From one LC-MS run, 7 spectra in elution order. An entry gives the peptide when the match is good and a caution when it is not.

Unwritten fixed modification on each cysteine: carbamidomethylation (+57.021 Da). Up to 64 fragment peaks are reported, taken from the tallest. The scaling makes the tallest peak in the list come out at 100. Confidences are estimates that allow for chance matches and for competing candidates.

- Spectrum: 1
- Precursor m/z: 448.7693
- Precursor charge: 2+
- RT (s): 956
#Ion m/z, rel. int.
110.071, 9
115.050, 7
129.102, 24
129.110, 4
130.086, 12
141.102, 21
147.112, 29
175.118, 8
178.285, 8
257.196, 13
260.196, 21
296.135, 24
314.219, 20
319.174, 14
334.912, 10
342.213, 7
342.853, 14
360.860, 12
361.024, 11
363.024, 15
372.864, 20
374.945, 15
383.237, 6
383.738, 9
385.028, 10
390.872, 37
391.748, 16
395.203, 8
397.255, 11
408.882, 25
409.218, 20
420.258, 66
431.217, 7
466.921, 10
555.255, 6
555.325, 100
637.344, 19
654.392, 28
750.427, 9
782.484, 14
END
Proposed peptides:
- K(+114.04)VSAHIK (prob. 99%)
Theoretical neutral mass: 895.5239 Da
Peaks accounted for:
y1	147.112
y2	260.196
y3	397.255
y5	555.325
y6	654.392
b2	342.213
b5	637.344
b5(2+)	319.174
b6	750.427
y1-18	129.102
y1-17	130.086
a2	314.219
int. SAH	296.135
int. VSAH	395.203
int. SAHI	409.218
imm. H	110.071

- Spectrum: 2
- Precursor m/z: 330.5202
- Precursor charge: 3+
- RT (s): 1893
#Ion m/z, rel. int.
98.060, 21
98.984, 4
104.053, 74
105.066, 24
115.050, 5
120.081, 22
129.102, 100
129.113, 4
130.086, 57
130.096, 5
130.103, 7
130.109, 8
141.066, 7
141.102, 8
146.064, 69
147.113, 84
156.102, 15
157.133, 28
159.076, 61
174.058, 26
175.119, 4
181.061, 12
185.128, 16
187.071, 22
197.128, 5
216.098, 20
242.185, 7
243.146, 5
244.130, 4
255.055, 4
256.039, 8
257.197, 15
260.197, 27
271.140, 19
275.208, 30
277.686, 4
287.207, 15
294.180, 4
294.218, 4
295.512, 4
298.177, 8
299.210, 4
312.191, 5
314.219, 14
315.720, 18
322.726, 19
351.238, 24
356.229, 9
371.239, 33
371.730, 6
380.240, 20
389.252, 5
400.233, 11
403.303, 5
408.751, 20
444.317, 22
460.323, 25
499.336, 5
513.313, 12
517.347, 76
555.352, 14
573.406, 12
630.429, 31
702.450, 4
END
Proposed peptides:
- (+42.01)-MDAIK(+114.04)KK (prob. 80%)
- (+42.01)-MDAIKK(+114.04)K (prob. 20%)
Peaks accounted for under the best match:
y1	147.113
y2	275.208
y3	517.347
y4	630.429
y4(2+)	315.720
y5(2+)	351.238
y6(2+)	408.751
b1	174.058
y1-18	129.102
y1-17	130.086
y2-18	257.197
y3-18	499.336
y6-17(2+)	400.233
a1	146.064
int. AI-28	157.133
int. DA-28	159.076
int. AI	185.128
int. DA	187.071
int. IK(+114.04)	356.229
int. K(+114.04)K	371.239
imm. M	104.053

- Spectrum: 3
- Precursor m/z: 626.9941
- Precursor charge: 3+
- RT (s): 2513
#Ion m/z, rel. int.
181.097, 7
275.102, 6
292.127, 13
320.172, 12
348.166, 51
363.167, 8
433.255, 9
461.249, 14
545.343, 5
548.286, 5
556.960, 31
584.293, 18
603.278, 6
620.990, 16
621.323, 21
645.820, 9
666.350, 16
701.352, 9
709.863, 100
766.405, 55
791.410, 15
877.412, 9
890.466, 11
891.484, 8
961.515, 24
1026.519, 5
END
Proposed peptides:
- (-17.03)-QVHISGIRDSEEERIK (prob. 90%)
Theoretical neutral mass: 1877.9595 Da
Peaks accounted for:
y4	545.343
y7	890.466
y11(2+)	666.350
y12(2+)	709.863
y13(2+)	766.405
y14(3+)	556.960
b3	348.166
b4	461.249
b5	548.286
b7-17	701.352
a3	320.172
a4	433.255
precursor-18(3+)	620.990
precursor-17(3+)	621.323

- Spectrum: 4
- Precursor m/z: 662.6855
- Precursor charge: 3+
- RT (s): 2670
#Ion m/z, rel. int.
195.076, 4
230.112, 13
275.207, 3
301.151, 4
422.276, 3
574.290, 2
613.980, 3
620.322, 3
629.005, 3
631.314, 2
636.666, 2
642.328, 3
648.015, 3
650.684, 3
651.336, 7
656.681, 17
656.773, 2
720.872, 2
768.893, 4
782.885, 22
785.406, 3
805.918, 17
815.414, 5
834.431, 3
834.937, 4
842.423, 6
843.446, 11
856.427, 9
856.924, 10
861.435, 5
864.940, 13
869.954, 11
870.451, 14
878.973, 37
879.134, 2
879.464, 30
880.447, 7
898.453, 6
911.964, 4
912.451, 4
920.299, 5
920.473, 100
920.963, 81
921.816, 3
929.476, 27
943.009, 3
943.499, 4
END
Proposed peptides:
- TQAVCRGYLMRVEFKK (prob. 90%)
Theoretical neutral mass: 1985.0339 Da
Peaks accounted for:
y2	275.207
y3	422.276
y13(2+)	843.446
y14(2+)	878.973
y15(2+)	943.009
y15(3+)	629.005
b2	230.112
b3	301.151
b13(2+)	782.885
b14(2+)	856.427
b15(2+)	920.473
y12-17(2+)	785.406
y13-18(2+)	834.431
y13-17(2+)	834.937
y14-18(2+)	869.954
y14-17(2+)	870.451
b15-17(2+)	911.964
precursor-18(3+)	656.681
b14(2+) M+1	856.924

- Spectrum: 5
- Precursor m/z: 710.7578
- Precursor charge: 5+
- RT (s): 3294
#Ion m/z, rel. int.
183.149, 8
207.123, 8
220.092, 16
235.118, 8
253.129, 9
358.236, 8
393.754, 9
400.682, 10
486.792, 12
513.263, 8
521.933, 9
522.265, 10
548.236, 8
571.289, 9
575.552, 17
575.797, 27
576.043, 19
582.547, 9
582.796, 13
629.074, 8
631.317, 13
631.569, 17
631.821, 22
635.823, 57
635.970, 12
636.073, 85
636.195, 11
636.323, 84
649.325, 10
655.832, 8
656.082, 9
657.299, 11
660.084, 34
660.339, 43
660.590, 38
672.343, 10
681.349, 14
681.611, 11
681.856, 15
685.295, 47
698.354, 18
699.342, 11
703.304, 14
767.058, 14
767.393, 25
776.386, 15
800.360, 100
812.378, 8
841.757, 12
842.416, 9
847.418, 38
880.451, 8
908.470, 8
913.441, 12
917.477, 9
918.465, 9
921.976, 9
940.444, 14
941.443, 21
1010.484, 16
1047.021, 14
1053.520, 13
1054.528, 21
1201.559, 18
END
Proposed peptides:
- IRTKPFAWGDGNHTLFHNPHVNPLPTGYEHP (prob. 90%)
Theoretical neutral mass: 3548.7490 Da
Peaks accounted for:
y2	253.129
y6	703.304
y7	800.360
y7(2+)	400.682
y8	913.441
y9	1010.484
b12(2+)	672.343
b17(3+)	660.339
b18(2+)	1047.021
b18(3+)	698.354
b20(3+)	776.386
b22(3+)	847.418
b24(3+)	917.477
y2-18	235.118
y6-18	685.295
int. PTGYE	548.236

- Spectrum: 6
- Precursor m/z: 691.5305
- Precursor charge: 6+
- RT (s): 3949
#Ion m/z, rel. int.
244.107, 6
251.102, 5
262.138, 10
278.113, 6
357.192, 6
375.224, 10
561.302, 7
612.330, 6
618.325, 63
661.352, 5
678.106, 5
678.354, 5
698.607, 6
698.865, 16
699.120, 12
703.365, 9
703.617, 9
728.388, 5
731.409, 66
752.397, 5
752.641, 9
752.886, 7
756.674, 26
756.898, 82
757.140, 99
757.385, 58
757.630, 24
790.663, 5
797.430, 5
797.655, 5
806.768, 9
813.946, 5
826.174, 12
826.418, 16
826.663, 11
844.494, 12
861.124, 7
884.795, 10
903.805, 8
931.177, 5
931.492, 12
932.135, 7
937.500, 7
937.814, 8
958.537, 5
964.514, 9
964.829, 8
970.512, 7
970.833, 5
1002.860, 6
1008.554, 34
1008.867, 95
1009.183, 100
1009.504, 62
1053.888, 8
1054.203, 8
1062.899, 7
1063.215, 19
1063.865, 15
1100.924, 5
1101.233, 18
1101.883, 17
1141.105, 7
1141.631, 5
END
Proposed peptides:
- SNNFQKPKPAKGKAEAHFSLVHYAGTVDYNIIGWLDK (prob. 60%)
- other (prob. 40%)
Peaks accounted for:
y2	262.138
y3	375.224
y4	561.302
y5	618.325
y6	731.409
y7	844.494
y8	958.537
b11-17(2+)	612.330

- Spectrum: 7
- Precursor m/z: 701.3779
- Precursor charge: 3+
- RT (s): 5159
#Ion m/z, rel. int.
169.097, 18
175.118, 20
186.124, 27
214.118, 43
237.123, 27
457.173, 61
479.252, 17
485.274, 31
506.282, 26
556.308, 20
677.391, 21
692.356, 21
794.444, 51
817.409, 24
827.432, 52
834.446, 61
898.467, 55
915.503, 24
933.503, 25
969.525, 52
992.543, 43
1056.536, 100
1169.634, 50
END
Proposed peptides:
- YTLTIQNVLSAASM(+15.99)TFVVK (prob. 90%)
Theoretical neutral mass: 2101.1129 Da
Peaks accounted for:
y7	827.432
y8	898.467
y9	969.525
y10	1056.536
y11	1169.634
b4	479.252
b7	834.446
b8	933.503
y10-64	992.543
b7-17	817.409
b8-18	915.503
a2	237.123
int. NV-28	186.124
int. NV	214.118

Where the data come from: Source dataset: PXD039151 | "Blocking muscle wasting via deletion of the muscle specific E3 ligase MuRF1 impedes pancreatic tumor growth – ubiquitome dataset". Sample species: Mus musculus. The sample: material: tibialis anterior muscle (pooled); extract: diGly (K-ε-GG) ubiquitin remnant peptide enrichment. Enzyme: trypsin. The mass spectrometer used was Orbitrap Fusion Lumos, with HCD as the fragmentation method.